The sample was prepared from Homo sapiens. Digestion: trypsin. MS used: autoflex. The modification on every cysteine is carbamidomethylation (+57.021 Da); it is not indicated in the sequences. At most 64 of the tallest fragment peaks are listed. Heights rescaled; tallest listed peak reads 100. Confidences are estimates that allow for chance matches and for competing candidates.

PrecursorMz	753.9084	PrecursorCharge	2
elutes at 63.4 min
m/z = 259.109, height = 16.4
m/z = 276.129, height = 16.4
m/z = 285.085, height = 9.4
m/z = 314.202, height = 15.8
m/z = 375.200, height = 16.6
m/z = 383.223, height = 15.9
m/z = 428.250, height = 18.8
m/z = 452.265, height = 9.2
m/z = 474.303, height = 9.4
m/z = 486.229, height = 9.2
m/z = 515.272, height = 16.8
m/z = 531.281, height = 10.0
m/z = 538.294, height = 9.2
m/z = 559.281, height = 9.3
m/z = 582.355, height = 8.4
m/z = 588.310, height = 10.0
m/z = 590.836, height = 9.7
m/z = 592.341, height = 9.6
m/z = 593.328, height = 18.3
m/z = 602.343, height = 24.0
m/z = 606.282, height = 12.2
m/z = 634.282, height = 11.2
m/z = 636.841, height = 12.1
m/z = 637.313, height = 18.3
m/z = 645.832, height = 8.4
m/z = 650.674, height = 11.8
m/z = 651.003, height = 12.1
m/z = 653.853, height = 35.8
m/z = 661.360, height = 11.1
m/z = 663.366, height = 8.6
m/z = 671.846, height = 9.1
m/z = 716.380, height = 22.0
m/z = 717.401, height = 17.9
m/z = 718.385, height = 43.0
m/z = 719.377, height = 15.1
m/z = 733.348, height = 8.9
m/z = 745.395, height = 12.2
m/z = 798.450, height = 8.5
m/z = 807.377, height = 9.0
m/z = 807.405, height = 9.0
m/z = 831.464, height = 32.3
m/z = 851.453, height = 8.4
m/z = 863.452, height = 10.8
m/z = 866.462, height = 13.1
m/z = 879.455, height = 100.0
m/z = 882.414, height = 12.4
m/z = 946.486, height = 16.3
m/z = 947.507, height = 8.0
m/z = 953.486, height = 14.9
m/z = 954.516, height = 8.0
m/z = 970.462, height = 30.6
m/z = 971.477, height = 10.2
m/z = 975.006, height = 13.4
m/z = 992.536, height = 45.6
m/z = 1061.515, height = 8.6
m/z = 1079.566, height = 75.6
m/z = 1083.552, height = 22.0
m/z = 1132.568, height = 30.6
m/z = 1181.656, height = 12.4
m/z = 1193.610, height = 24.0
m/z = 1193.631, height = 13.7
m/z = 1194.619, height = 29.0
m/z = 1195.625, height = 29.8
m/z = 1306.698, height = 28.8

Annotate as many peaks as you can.
314.202,b3
428.250,b4
515.272,b5
531.281,y9-H2O²⁺
588.310,y10-H2O²⁺
602.343,y5
653.853,y11²⁺
716.380,y6
745.395,precursor-NH3²⁺
879.455,y7
992.536,y8
1079.566,y9
1193.610,y10
1194.619,y10 isotope
1195.625,y10 2nd isotope
1306.698,y11

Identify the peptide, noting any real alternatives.
SILNSLYNENLVK
Est. probability: 99%

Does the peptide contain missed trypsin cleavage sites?
No missed cleavages.

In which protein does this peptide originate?
eIF5-mimic protein 2 (BZW1, Q7L1Q6), residues 166 to 178.

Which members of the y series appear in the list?
y5, y6, y7, y8, y9, y10 and y11.